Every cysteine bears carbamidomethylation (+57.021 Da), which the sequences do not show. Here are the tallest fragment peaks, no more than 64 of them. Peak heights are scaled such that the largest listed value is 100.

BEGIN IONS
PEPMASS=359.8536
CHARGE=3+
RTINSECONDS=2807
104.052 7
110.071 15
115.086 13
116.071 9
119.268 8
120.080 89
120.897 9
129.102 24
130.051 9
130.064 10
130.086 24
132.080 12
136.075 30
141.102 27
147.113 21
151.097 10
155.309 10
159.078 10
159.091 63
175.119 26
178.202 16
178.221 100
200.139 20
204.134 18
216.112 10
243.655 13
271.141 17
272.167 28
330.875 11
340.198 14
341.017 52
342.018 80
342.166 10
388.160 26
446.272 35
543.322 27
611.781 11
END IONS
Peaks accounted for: 147.11: y1 +K | 204.13: y2 +G | 446.27: y3 +K[GG] | 543.32: y4 +P | 272.17: y4(2+) | 388.16: b4 | 129.10: y1-H2O | 130.09: y1-NH3 | 120.08: Imm-F | 159.09: Imm-W
Hits:
1. SGWGFPK[GG]GK	0.98
Modified residues: a diglycine remnant of ubiquitin on K7 | Molecular formula: C50H72N14O13 | Precursor error: -1.3 ppm | Share of listed intensity explained: 39% | Source protein: m7GpppN-mRNA hydrolase (DCP2, Q8IU60) | Residues: 122-130 | Taxon: Homo sapiens | Precursor neutral mass: 1076.539 Da

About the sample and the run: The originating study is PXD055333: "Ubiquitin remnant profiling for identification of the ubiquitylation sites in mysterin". Species of origin: Homo sapiens. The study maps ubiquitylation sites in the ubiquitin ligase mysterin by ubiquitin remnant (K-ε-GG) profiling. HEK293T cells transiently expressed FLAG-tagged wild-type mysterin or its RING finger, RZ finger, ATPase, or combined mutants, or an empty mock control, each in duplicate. The sample: strain: HEK293T; material: cells; genotype: mysterin RING finger mutant (H4014N) overexpression; extract: K-ε-GG ubiquitin remnant peptide enrichment. Protease for the digest: trypsin. Spectra were acquired by HCD fragmentation; the instrument was Orbitrap Fusion Lumos.